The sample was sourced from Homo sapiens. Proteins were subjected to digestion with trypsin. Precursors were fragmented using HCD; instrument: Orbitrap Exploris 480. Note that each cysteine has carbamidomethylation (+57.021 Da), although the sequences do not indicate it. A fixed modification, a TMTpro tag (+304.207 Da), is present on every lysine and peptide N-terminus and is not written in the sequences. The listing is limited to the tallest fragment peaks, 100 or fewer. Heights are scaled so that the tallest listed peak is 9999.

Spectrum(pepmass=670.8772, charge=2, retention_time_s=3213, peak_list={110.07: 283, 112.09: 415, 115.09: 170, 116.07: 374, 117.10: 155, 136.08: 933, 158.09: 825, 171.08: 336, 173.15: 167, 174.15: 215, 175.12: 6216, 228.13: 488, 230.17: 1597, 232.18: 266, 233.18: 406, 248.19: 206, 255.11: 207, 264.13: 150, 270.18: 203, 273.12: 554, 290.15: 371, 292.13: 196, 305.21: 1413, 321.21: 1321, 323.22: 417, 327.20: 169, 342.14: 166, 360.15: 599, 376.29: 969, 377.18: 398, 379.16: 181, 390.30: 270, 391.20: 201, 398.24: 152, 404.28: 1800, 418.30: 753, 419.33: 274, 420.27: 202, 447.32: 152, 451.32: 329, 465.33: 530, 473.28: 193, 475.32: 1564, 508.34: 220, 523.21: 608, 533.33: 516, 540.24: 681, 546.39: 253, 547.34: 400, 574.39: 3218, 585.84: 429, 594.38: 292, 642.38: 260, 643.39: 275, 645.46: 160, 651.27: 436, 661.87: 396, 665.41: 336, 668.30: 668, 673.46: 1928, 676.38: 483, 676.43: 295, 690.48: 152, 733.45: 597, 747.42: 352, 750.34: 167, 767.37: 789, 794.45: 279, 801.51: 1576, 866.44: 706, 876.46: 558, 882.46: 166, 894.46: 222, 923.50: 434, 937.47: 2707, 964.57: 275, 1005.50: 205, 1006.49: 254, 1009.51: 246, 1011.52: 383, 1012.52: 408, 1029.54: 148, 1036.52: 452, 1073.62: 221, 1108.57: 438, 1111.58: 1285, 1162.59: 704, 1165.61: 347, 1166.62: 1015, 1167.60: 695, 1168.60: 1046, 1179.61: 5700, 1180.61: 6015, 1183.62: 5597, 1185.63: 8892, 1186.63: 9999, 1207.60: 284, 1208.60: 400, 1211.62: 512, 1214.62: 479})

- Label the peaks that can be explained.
  175.12  y1
290.15  y2
377.18  y3
540.24  y4
668.30  y5
767.37  y6
866.44  y7
937.47  y8
404.28  b1
475.32  b2
574.39  b3
673.46  b4
801.51  b5
964.57  b6
1166.62  b8
158.09  y1-NH3
273.12  y2-NH3
360.15  y3-NH3
523.21  y4-NH3
651.27  y5-NH3
750.34  y6-NH3
376.29  a1
447.32  a2
546.39  a3
645.46  a4
661.87  p-H2O^2
270.18  int AVV
327.20  int VVQ
379.16  int QYS
391.20  int VQY
398.24  int AVVQ
112.09  Imm-R-NH3
136.08  Imm-Y
305.21  tag ion

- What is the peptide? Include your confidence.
  VAVVQYSDR
Chance of being right: 0.99
Alternatives: none

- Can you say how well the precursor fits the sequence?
  Theoretical m/z = 670.8783, thus error = -1.6 ppm.

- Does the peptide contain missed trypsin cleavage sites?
  It has none.

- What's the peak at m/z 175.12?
  The ion y1 accounts for m/z 175.12: the last residue (R), charge 1+.